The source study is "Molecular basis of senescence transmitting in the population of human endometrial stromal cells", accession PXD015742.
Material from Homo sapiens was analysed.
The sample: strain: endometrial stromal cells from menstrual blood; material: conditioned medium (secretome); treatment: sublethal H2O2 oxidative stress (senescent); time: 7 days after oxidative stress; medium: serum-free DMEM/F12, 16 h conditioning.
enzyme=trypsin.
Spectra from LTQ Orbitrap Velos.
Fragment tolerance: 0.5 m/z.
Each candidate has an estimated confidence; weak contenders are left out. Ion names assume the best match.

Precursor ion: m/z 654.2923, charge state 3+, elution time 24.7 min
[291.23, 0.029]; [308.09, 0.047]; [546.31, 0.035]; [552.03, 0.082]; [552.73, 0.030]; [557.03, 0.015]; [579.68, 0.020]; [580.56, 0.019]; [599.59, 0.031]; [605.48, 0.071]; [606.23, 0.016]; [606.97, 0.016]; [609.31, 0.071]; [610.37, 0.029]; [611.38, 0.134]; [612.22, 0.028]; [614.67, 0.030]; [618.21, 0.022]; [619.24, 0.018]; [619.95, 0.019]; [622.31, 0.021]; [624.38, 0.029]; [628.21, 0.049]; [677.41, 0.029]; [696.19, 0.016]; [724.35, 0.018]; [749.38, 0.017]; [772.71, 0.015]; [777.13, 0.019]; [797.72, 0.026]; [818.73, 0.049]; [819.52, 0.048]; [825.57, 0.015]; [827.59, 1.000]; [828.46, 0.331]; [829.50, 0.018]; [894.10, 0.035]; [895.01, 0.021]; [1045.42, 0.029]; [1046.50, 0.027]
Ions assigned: 609.31 y4, 827.59 y13 2+, 552.03 y13 3+, 605.48 y14 3+, 308.09 b2, 894.10 b14 2+, 610.37 y4 isotope
First choice: FC(cam)PARPWGQHDC(cam)HHR (90%)
Molecular formula: C84H117N31O21S2
Precursor mass error: +3.5 ppm
Cleavages seen: 4 of 14
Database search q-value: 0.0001
Protein match: Soluble scavenger receptor cysteine-rich domain-containing protein SSC5D (SSC5D, A1L4H1)
Protein positions: 382-396
Species: Homo sapiens
Order taken from the database: P3-D11, C12-H14